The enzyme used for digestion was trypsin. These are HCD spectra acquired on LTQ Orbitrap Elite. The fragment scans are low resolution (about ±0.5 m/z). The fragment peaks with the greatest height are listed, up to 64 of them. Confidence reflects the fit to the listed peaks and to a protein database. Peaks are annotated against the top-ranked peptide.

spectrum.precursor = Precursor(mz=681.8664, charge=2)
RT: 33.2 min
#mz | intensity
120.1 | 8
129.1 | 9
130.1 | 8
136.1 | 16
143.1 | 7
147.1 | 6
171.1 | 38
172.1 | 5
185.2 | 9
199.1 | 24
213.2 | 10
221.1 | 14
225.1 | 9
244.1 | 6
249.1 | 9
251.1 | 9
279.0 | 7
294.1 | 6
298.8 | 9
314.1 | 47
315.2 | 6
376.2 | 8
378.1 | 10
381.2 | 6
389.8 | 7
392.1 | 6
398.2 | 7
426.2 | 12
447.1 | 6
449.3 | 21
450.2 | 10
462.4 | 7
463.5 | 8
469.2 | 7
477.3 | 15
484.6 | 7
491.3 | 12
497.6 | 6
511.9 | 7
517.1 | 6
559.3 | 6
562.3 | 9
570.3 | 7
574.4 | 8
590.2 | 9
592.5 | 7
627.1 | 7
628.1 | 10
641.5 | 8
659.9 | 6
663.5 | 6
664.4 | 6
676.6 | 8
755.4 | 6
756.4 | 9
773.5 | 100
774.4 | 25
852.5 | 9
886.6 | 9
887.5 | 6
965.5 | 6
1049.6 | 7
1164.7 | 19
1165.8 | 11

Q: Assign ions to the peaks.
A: y1-H2O 129.1, imm. Y 136.1, y1 147.1, a2 171.1, b2 199.1, y2-NH3 244.1, b3 314.1, a4 449.3, y4 462.4, b4 477.3, a5 562.3, y7-H2O 755.4, y7-NH3 756.4, y7 773.5, y7 iso1 774.4, y8 886.6, y8 iso1 887.5, y9 1049.6, y10 1164.7, y10 iso1 1165.8

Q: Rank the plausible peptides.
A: VVDYIPTLNSNK (firm)

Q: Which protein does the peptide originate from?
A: Uncharacterized protein (Ccel_0698, B8I7S0, Ruminiclostridium cellulolyticum), residues 369 to 380.